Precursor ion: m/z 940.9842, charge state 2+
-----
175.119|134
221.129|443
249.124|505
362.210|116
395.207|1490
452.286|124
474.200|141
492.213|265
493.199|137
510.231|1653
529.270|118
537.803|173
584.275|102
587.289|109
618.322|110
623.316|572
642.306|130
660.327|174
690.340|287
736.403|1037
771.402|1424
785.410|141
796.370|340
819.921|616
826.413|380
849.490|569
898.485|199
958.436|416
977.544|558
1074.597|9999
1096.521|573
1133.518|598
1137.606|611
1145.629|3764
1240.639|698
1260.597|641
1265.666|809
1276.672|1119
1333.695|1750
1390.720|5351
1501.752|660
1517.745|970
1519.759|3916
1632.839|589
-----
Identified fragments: 175.12: y1; 221.13: a2; 249.12: b2; 362.21: b3; 395.21: y3; 452.29: int PQIL; 510.23: y4; 537.80: y9++; 587.29: b6-H2O; 623.32: y5; 736.40: y6; 849.49: y7; 977.54: y8; 1074.60: y9; 1145.63: y10; 1240.64: b12-H2O; 1276.67: y11; 1333.70: y12; 1390.72: y13; 1501.75: y14-H2O; 1519.76: y14; 1632.84: y15
Putative peptide: TFIEGGMAPQILIN[+0.9840]GYR (prob. 0.99)
Mods: deamidation on N14
Molecular formula: C85H133N21O25S
Monoisotopic mass: 1879.9502 Da
Share of listed intensity explained: 79%
Cleavages seen: 14 of 16
Organism: Toxoplasma gondii
Measured neutral mass: 1879.954 Da

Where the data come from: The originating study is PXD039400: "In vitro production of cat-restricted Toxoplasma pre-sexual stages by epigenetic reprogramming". Species in the dataset: Homo sapiens and Toxoplasma gondii RH. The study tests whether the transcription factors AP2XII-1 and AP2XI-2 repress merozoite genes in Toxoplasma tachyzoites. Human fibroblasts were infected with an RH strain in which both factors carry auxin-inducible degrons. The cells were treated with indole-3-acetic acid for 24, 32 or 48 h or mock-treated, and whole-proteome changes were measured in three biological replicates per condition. Conditions of this sample: strain: RH AP2XII-1 mAID / AP2XI-2 mAID; material: infected human foreskin fibroblast cells; genotype: AP2XII-1 and AP2XI-2 conditional double knockdown (auxin-inducible degron); treatment: indole-3-acetic acid (AP2 depletion); time: 48 h; medium: DMEM with 10% fetal bovine serum. Proteolysis: trypsin. Acquisition instrument: Q Exactive HF.